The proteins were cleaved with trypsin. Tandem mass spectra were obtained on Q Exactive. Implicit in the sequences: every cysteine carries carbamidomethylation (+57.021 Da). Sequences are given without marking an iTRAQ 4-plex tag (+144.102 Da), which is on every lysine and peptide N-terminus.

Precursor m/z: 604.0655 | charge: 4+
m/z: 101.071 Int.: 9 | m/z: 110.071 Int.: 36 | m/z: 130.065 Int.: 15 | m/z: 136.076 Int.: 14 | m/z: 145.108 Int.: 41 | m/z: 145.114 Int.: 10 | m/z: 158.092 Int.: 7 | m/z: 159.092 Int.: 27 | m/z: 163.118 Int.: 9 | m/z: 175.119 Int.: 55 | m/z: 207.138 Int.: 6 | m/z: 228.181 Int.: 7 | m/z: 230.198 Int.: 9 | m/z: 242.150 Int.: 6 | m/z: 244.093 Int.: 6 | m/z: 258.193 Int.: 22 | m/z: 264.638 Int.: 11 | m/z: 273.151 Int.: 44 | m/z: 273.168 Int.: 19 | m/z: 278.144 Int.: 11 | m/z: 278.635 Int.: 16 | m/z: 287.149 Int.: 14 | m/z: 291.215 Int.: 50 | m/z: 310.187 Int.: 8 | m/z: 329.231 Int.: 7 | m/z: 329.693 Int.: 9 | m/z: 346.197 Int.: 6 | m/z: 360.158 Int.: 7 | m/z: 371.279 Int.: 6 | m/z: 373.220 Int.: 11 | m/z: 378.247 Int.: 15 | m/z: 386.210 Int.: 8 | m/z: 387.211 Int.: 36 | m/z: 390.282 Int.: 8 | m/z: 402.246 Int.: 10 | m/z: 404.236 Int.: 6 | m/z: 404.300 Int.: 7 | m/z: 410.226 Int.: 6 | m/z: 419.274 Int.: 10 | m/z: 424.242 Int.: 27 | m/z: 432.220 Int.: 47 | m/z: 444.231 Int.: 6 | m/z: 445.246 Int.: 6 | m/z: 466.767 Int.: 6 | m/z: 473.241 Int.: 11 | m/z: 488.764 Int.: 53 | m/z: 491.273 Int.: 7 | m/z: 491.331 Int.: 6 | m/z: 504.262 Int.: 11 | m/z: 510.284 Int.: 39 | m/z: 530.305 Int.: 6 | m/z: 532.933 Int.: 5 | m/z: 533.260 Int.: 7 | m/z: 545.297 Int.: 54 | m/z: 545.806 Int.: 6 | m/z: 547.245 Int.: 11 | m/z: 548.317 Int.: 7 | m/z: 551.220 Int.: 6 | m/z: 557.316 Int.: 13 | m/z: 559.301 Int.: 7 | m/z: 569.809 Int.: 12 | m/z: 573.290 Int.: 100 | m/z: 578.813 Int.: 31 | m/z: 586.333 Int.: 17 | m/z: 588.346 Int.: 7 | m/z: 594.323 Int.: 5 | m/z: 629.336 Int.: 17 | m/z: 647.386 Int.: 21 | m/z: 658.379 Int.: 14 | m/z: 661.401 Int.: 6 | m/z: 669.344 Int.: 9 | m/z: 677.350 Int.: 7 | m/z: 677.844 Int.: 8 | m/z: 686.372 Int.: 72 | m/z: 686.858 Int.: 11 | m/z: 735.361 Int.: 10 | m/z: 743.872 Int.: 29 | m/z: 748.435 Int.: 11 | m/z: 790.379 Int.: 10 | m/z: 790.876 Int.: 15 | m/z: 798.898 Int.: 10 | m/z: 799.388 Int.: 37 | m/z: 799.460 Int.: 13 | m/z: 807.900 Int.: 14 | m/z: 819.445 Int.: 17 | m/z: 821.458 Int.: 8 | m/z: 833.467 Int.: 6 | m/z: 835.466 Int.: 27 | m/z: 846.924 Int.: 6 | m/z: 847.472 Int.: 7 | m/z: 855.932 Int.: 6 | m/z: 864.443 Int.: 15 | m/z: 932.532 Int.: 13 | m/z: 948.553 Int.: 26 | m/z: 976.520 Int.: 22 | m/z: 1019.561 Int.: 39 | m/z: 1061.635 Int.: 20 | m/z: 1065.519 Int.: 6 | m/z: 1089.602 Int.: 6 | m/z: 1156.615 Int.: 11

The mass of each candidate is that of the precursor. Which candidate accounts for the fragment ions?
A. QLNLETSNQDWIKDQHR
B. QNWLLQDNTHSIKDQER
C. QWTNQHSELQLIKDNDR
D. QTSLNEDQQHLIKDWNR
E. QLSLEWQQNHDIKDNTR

Choice B (QNWLLQDNTHSIKDQER). The number of matched b and y ions is 2 for A, 21 for B, 2 for C, 2 for D and 2 for E.

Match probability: 0.99
Matched peaks:
mz,ion
175.119,y1
432.220,y3
547.245,y4
819.445,y5
410.226,y5 2+
932.532,y6
466.767,y6 2+
1019.561,y7
510.284,y7 2+
1156.615,y8
578.813,y8 2+
386.210,y8 3+
629.336,y9 2+
743.872,y11 2+
807.900,y12 2+
864.443,y13 2+
273.168,b1
387.211,b2
573.290,b3
686.372,b4
799.460,b5
158.092,y1-NH3
569.809,y8-H2O 2+
677.350,y10-H2O 2+
677.844,y10-NH3 2+
735.361,y11-NH3 2+
798.898,y12-H2O 2+
799.388,y12-NH3 2+
855.932,y13-NH3 2+
669.344,b4-NH3
545.297,a3
658.379,a4
242.150,internal LQ
244.093,internal QD
588.346,internal SIKD
101.071,imm. Q
110.071,imm. H
159.092,imm. W
145.108,tag ion